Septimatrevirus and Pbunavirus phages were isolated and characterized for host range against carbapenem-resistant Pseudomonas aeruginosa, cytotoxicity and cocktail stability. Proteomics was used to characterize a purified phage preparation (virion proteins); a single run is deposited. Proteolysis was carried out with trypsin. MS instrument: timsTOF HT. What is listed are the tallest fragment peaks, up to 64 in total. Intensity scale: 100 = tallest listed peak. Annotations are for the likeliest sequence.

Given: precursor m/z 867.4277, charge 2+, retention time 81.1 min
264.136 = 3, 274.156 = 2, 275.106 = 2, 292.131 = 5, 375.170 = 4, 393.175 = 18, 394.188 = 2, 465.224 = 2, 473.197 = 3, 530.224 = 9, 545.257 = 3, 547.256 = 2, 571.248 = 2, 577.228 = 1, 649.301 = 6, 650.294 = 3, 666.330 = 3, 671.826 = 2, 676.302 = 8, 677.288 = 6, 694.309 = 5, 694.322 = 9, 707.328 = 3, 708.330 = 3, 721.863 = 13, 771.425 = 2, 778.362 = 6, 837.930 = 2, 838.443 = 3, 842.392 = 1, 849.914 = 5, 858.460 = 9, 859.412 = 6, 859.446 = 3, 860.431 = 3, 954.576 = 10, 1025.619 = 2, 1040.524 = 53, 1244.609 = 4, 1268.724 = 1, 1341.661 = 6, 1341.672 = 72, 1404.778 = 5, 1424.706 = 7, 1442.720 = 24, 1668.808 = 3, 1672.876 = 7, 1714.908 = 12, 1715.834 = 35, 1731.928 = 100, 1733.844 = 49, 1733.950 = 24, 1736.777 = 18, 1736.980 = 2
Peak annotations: 1341.67 [y13] | 1040.52 [y10] | 1733.84 [precursor] | 1442.72 [y14] | 393.18 [b3] | 721.86 [y14²⁺] | 530.22 [b5-NH3] | 694.32 [b6] | 1424.71 [y14-H2O] | 677.29 [b6-NH3] | 292.13 [b2] | 375.17 [b3-H2O] | 1244.61 [y12] | 666.33 [a6] | 264.14 [a2] | 545.26 [y5] | 771.43 [y7] | 571.25 [int(PGFPGD)] | 275.11 [b2-NH3] | 547.26 [b5]
Candidate: QYTPGFPGDLIEDGPK (fairly high, 90%)
Precursor error: +5.8 ppm | Backbone bonds with an ion: 7 of 15 | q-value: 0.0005 | Protein match: Virion protein (A0A6M4B7P5) | Residues: 9-24 | Order not fixed by the main ion series: Q1-Y2, P7-D9, E12-K16